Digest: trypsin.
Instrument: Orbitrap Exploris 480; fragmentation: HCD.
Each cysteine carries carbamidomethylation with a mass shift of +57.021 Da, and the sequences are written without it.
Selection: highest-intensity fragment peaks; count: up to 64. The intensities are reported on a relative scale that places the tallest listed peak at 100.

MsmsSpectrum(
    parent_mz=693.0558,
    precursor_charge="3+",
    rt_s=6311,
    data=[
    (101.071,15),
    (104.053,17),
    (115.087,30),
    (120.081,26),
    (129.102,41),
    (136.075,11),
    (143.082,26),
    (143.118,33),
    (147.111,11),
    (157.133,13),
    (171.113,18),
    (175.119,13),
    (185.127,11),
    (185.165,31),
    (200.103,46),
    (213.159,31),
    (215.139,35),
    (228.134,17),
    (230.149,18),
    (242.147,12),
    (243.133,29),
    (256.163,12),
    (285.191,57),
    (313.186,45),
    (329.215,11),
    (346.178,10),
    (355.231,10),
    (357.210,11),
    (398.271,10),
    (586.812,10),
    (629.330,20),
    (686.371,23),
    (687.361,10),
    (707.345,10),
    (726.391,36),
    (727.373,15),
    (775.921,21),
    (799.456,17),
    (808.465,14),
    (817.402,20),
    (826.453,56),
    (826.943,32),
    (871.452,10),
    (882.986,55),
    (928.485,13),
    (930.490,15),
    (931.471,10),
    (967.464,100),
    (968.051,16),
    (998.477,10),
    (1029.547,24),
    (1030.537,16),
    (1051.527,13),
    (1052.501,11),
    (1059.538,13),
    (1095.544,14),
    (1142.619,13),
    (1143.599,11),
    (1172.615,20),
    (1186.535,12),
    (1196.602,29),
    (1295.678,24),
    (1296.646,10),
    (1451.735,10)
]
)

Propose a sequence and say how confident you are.
1. AAGILTVGVVTKPFTFEGNR [near certain]

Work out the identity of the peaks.
967.46 (y8), 285.19 (a4), 826.45 (y15(2+)), 882.99 (y16(2+)), 200.10 (b3), 313.19 (b4), 726.39 (y13(2+)), 115.09 (a2), 1196.60 (y10), 120.08 (Imm-F), 143.08 (b2), 1295.68 (y11), 775.92 (y14(2+)), 968.05 (y18(2+)), 1095.54 (y9), 175.12 (y1), 256.16 (VGV internal), 355.23 (AGIL internal), 346.18 (y3)

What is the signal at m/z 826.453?
The signal at m/z 826.453 is annotated y15(2+): the last 15 residues (TVGVVTKPFTFEGNR), charge 2+.